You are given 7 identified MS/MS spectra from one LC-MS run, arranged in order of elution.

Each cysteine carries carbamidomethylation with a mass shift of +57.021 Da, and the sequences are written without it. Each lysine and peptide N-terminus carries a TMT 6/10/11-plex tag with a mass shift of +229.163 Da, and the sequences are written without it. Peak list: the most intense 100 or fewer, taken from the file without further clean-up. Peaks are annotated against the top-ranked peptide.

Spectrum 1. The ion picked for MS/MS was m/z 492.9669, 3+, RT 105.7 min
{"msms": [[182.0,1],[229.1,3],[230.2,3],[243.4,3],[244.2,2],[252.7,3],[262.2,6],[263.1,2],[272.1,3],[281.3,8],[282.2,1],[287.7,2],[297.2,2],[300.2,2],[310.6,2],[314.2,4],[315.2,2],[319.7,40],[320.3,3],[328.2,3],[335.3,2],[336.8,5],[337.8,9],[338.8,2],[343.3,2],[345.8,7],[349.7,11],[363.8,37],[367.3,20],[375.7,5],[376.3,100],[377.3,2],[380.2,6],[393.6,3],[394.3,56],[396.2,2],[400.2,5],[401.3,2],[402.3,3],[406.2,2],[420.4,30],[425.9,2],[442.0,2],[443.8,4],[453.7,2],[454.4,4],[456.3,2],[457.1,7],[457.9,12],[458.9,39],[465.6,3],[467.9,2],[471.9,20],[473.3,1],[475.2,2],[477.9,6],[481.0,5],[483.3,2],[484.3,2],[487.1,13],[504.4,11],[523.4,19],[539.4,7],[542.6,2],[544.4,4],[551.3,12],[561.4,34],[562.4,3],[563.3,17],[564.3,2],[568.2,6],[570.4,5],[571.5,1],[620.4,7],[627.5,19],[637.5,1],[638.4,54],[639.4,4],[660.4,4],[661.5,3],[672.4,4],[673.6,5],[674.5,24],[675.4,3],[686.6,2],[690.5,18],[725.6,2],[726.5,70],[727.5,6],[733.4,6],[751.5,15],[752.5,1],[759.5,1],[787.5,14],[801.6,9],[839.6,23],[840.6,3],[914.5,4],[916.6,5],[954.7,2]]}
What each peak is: 376.3: y1; 523.4: y2; 638.4: y3; 319.7: y3++; 751.5: y4; 425.9: y5++; 454.4: y6++; 570.4: b3; 627.5: b4; 726.5: b5; 363.8: b5++; 839.6: b6; 420.4: b6++; 954.7: b7; 551.3: b8++; 620.4: y3-H2O; 367.3: y4-H2O++; 487.1: precursor-H2O+++; 377.3: y1 isotope; 571.5: b3 isotope; 639.4: y3 isotope; 727.5: b5 isotope; 752.5: y4 isotope; 840.6: b6 isotope
Assignment: VLQGVIDM[+15.9949]K (0.90) / AIM[+15.9949]LLEGQK (0.05)

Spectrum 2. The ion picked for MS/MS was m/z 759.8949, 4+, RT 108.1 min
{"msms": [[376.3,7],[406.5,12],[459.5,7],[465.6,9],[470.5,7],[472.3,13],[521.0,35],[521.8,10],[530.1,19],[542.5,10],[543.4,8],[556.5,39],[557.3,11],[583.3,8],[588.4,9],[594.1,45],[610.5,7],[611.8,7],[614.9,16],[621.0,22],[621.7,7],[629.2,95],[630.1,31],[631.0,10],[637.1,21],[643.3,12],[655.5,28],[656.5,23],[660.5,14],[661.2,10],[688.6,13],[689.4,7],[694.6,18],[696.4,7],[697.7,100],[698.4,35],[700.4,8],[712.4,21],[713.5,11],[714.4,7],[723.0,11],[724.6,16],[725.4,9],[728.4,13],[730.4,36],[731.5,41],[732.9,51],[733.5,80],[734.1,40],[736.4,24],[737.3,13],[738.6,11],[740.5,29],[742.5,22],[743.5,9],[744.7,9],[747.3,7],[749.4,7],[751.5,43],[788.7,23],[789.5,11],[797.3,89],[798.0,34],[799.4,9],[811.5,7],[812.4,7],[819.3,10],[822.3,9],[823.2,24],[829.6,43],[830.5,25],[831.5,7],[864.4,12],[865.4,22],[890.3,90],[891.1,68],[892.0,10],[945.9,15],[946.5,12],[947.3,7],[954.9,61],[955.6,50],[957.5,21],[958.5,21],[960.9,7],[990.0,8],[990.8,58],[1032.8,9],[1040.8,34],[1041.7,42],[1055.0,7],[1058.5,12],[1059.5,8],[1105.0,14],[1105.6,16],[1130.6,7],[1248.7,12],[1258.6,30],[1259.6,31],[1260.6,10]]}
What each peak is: 583.3: y5; 629.2: y11++; 697.7: y12++; 732.9: y13++; 797.3: y14++; 890.3: y15++; 594.1: y15+++; 990.0: y17++; 1040.8: y18++; 1105.0: y19++; 643.3: b3; 730.4: b4; 829.6: b5; 957.5: b6; 1058.5: b7; 1258.6: b9; 712.4: b4-H2O; 811.5: b5-H2O; 954.9: y16++ or b23+++; 713.5: b4-H2O isotope; 830.5: b5 isotope; 1059.5: b7 isotope
Assignment: SYYSVQTAEWQAHPLYGSRPTLPR (0.99)

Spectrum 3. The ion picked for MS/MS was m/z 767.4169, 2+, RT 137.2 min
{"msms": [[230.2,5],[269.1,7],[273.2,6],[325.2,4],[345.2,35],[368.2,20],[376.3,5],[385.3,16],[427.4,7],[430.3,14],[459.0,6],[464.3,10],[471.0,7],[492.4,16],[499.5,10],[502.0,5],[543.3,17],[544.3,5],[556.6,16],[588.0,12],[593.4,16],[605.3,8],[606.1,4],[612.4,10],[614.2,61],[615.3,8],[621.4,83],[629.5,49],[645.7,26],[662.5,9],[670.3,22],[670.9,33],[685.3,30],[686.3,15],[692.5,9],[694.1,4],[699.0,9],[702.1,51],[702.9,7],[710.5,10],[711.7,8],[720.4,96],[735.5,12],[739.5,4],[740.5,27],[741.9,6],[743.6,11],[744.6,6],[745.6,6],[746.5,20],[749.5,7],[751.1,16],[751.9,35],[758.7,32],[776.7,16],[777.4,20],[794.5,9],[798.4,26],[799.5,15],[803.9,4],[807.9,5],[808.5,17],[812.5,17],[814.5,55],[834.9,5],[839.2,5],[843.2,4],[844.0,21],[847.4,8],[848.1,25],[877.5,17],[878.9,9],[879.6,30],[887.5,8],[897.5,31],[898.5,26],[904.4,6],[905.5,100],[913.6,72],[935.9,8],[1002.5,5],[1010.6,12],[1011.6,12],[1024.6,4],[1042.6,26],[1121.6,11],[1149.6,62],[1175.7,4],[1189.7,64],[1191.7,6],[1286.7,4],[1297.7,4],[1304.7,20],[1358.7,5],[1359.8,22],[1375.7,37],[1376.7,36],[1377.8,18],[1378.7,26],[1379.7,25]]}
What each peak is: 385.3: y3; 629.5: y5; 814.5: y7; 913.6: y8; 1042.6: y9; 1189.7: y10; 345.2: b1; 492.4: b2; 621.4: b3; 720.4: b4; 777.4: b5; 905.5: b6; 1002.5: b7; 1149.6: b8; 1359.8: b10; 368.2: y3-NH3; 612.4: y5-NH3; 739.5: y6-H2O; 740.5: y6-NH3; 1024.6: y9-H2O; 887.5: b6-H2O; 464.3: a2; 593.4: a3; 692.5: a4; 749.5: a5; 877.5: a6; 1121.6: a8; 758.7: precursor-H2O++
Assignment: DFEVGQPFPLR (0.99)

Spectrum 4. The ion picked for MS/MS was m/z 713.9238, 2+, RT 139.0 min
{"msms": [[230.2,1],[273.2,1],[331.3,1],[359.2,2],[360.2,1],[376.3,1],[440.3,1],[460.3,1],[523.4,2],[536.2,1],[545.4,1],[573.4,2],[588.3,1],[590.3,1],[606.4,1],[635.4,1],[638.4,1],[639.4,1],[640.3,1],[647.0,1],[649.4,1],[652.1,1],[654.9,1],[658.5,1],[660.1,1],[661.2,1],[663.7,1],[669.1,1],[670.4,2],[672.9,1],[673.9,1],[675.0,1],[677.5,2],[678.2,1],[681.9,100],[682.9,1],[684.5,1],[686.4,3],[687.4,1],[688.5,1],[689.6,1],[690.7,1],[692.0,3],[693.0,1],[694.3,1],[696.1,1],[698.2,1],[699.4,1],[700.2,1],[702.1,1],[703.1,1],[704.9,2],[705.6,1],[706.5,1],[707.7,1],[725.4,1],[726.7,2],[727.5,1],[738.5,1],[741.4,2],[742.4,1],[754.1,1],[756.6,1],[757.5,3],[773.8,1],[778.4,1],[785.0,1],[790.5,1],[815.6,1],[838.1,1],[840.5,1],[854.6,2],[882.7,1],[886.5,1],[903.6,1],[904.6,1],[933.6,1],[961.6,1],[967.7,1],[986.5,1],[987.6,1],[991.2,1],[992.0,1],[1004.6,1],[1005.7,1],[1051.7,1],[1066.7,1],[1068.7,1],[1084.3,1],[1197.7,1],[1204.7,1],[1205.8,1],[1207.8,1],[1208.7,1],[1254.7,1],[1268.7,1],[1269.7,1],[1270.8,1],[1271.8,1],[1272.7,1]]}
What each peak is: 686.4: b4; 757.5: b5; 687.4: b4 isotope
Assignment: ETLLAM[+15.9949]FK (0.90)

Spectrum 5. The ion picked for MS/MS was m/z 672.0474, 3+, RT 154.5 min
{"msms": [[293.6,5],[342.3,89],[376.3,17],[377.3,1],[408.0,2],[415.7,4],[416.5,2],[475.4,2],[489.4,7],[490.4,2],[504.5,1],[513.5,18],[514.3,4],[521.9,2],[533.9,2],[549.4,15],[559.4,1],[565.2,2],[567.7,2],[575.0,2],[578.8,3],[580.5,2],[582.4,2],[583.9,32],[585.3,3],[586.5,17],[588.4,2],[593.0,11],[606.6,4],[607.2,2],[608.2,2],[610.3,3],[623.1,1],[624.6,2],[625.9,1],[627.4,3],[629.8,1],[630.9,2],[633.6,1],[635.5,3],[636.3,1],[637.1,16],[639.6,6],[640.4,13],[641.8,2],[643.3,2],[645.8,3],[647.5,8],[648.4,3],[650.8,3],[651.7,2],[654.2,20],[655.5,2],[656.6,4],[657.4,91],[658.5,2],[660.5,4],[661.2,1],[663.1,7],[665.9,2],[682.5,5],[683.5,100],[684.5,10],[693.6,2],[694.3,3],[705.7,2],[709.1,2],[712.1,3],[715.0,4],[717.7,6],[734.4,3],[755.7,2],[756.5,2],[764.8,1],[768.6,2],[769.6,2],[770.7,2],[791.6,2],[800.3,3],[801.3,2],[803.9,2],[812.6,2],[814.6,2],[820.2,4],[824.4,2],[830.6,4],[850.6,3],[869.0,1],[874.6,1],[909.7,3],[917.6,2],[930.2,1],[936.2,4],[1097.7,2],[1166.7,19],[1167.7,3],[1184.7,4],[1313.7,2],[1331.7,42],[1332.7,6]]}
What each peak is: 376.3: y1; 489.4: y2; 586.5: y3; 683.5: y4; 342.3: y4++; 830.6: y5; 917.6: y6; 513.5: b3; 1097.7: b9; 549.4: b9++; 1184.7: b10; 593.0: b10++; 1331.7: b11; 715.0: b12++; 1166.7: b10-H2O; 583.9: b10-H2O++; 657.4: b11-H2O++; 582.4: a4; 377.3: y1 isotope; 490.4: y2 isotope; 514.3: b3 isotope; 684.5: y4 isotope; 1167.7: b10-H2O isotope; 1332.7: b11 isotope
Assignment: AVIPGDEDASFPPLK (0.99)

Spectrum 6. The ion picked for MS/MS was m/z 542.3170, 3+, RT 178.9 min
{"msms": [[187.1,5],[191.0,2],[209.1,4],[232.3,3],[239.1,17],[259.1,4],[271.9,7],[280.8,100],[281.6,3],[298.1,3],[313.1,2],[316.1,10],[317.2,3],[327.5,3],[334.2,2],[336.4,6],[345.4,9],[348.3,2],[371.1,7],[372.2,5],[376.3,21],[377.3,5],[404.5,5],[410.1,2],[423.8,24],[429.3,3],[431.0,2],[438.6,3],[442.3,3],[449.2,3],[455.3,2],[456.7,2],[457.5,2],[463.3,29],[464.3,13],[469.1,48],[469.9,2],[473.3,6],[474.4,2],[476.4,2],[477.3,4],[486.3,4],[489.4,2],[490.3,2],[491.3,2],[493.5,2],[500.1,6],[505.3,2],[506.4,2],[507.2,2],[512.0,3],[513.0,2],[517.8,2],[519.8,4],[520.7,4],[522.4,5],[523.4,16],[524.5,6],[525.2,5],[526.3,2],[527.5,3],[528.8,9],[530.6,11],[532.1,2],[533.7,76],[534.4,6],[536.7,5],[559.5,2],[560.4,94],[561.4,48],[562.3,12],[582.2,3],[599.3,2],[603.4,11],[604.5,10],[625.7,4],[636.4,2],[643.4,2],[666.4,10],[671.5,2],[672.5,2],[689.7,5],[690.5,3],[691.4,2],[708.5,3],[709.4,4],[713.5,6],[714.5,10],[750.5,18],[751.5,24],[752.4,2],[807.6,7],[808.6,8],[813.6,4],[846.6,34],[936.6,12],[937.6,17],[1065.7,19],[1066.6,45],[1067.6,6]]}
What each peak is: 376.3: y1; 463.3: y2; 560.4: y3; 280.8: y3++; 345.4: y4++; 490.3: b2; 603.4: b3; 750.5: b4; 807.6: b5; 936.6: b6; 469.1: b6++; 1065.7: b7; 533.7: b7++; 377.3: y1 isotope
Assignment: LFLFGEEPSK (0.99)

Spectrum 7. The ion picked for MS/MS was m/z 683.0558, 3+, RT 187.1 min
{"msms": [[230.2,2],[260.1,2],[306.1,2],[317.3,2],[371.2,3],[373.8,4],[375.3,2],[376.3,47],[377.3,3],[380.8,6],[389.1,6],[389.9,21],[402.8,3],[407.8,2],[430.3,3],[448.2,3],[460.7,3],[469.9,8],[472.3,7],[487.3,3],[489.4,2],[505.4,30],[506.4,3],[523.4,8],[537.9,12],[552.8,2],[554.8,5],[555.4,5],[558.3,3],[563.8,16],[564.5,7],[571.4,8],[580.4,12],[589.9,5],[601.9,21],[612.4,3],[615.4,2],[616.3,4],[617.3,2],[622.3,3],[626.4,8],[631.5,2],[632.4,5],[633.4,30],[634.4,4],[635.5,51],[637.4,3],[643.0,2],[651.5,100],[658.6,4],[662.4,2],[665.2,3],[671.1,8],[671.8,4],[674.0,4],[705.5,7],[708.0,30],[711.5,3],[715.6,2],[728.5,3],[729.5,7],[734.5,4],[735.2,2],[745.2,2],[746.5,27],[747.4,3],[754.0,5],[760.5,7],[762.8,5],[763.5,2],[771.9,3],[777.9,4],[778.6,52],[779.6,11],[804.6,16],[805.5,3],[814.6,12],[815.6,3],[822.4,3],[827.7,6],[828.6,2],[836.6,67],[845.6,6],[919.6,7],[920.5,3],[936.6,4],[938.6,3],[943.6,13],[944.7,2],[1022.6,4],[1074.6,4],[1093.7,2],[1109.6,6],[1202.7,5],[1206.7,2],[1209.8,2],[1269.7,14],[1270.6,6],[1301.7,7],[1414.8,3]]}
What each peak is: 376.3: y1; 505.4: y2; 633.4: y3; 746.5: y4; 845.6: y5; 571.4: b3; 715.6: b5; 814.6: b6; 943.6: b7; 472.3: b7++; 1074.6: b8; 537.9: b8++; 1202.7: b9; 601.9: b9++; 1301.7: b10; 651.5: b10++; 1414.8: b11; 708.0: b11++; 836.6: b13++; 615.4: y3-H2O; 728.5: y4-H2O; 729.5: y4-NH3; 430.3: a2; 377.3: y1 isotope; 506.4: y2 isotope; 634.4: y3 isotope; 747.4: y4 isotope; 815.6: b6 isotope; 944.7: b7 isotope
Assignment: DIISGVEMQVLQEK (0.99)

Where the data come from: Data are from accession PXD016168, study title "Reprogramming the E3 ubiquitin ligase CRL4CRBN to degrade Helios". organism=Homo sapiens. Enzyme used for proteolysis: trypsin. These are CID spectra acquired on Orbitrap Fusion Lumos. Fragment masses are of low resolution, good to about 0.5 m/z.